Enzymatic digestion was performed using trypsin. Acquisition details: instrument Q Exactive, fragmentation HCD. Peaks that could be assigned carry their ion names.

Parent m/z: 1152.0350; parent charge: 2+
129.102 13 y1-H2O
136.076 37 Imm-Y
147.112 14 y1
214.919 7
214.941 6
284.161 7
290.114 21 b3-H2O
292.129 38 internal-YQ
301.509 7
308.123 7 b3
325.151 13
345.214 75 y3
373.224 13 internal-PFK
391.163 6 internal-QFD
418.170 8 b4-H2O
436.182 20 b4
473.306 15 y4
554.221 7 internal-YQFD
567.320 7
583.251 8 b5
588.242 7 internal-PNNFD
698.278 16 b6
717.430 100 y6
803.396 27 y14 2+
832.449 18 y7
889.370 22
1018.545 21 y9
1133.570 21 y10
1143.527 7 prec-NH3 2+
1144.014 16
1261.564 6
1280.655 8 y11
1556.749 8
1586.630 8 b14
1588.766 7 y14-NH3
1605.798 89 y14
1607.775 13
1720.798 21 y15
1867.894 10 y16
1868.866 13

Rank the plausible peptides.
GSYQFDPNNFDSVDPFKPTK [99%]

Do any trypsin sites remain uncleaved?
Missed cleavages: none.

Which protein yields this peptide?
Transforming acidic coiled-coil-containing protein C-terminal domain-containing protein (A0A8V0Z0N0, Gallus gallus), residues 258 to 277 (other genes whose proteins hold it: 1).

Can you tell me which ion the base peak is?
The signal at m/z 717.430 corresponds to y6, namely the last 6 residues (PFKPTK), charge 1+.

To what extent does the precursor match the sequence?
Expected m/z 1152.0344; deviation +0.5 ppm.